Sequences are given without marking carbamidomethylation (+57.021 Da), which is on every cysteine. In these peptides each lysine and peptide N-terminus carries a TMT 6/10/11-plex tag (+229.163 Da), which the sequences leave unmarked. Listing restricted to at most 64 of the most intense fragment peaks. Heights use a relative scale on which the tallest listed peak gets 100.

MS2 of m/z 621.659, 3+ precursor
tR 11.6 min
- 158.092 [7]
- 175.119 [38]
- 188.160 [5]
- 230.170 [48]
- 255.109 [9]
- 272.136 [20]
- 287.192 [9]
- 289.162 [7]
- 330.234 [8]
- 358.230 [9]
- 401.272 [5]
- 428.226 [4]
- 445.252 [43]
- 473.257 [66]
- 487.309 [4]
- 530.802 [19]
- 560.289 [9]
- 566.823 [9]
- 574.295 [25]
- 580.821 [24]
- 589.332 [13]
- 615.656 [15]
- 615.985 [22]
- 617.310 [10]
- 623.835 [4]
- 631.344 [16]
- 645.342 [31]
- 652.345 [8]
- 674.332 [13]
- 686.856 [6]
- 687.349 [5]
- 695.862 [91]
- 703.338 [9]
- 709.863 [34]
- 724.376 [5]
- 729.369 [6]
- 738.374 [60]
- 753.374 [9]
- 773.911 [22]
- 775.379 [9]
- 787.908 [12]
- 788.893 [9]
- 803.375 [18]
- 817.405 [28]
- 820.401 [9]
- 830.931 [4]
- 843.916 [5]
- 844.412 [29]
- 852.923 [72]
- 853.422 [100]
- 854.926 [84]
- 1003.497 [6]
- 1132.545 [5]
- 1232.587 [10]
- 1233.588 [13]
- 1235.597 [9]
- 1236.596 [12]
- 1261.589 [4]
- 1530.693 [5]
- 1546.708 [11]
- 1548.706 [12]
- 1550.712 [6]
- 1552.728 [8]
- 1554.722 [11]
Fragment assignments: [(175.119, "y1 +R"), (289.162, "y2 +N"), (445.252, "y4 +GV"), (574.295, "y5 +E"), (703.338, "y6 +E"), (530.802, "y7++ +K"), (623.835, "y9++ +GE"), (652.345, "y10++ +G"), (695.862, "y11++ +S"), (753.374, "y12++ +D"), (788.893, "y13++ +A"), (287.192, "b1 +G"), (358.230, "b2 +A"), (473.257, "b3 +D"), (560.289, "b4 +S"), (617.310, "b5 +G"), (674.332, "b6 +G"), (803.375, "b7 +E"), (580.821, "b8++ +K"), (645.342, "b9++ +E"), (709.863, "b10++ +E"), (738.374, "b11++ +G"), (787.908, "b12++ +V"), (158.092, "y1-NH3"), (272.136, "y2-NH3"), (428.226, "y4-NH3"), (686.856, "y11-H2O++"), (687.349, "y11-NH3++"), (729.369, "b11-H2O++"), (330.234, "a2"), (775.379, "a7"), (615.656, "prec-H2O+++"), (615.985, "prec-NH3+++"), (487.309, "internal-EK"), (230.170, "intact tag")]
Match: GADSGGEKEEGVNR
P(correct): 99%
Mods: only the fixed ones
Calculated mass: 1861.9536 Da
Species: Rattus norvegicus

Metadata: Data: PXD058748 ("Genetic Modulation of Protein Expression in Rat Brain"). The sample is from Rattus norvegicus. The sample: material: whole brain. Protease for the digest: trypsin. The peptide ions were fragmented by HCD; the mass spectrometer was Orbitrap Fusion.